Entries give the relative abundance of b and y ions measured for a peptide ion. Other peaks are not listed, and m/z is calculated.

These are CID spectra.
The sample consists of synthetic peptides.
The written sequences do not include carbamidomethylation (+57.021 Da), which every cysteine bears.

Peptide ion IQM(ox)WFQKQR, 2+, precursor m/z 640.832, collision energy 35
* 242.150/39 b_2
* 280.169/1 y_4^2
* 303.178/29 y_2
* 353.703/2 y_5^2
* 389.185/19 b_3
* 431.272/35 y_3
* 446.743/3 y_6^2
* 520.261/100 y_7^2
* 553.776/3 b_8^2
* 559.331/42 y_4
* 575.265/57 b_4
* 584.290/44 y_8^2
* 706.399/69 y_5
* 722.333/11 b_5
* 850.392/9 b_6
* 892.479/85 y_6
* 978.487/6 b_7
* 1039.514/72 y_7
* 1106.545/16 b_8
* 1167.573/1 y_8

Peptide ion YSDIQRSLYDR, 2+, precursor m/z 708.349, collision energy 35
* 251.103/1 b_2
* 290.146/2 y_2
* 327.166/1 y_5^2
* 366.130/4 b_3
* 382.190/1 b_6^2
* 405.217/1 y_6^2
* 453.209/4 y_3
* 469.246/3 y_7^2
* 479.214/1 b_4
* 482.248/1 b_8^2
* 525.788/100 y_8^2
* 563.780/1 b_9^2
* 566.293/5 y_4
* 583.302/10 y_9^2
* 607.272/1 b_5
* 621.293/1 b_10^2
* 626.818/3 y_10^2
* 653.325/17 y_5
* 763.373/7 b_6
* 809.426/1 y_6
* 850.405/2 b_7
* 937.485/1 y_7
* 963.489/5 b_8
* 1126.553/5 b_9
* 1165.596/1 y_9
* 1241.580/70 b_10

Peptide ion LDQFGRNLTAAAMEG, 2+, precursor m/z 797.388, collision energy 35
* 229.118/1 b_2
* 336.122/9 y_3
* 357.177/1 b_3
* 407.159/11 y_4
* 416.209/1 b_7^2
* 472.751/1 b_8^2
* 478.197/11 y_5
* 504.245/3 b_4
* 517.258/1 y_10^2
* 523.275/2 b_9^2
* 545.769/1 y_11^2
* 549.234/9 y_6
* 558.793/3 b_10^2
* 561.267/1 b_5
* 594.312/17 b_11^2
* 619.303/1 y_12^2
* 629.831/68 b_12^2
* 650.281/17 y_7
* 683.333/8 y_13^2
* 695.351/46 b_13^2
* 717.368/6 b_6
* 740.846/5 y_14^2
* 759.872/100 b_14^2
* 763.365/6 y_8
* 831.411/2 b_7
* 877.408/1 y_9
* 944.495/17 b_8
* 1033.510/2 y_10
* 1045.542/19 b_9
* 1090.531/4 y_11
* 1116.580/37 b_10
* 1187.617/45 b_11
* 1237.599/3 y_12
* 1258.654/44 b_12
* 1389.694/7 b_13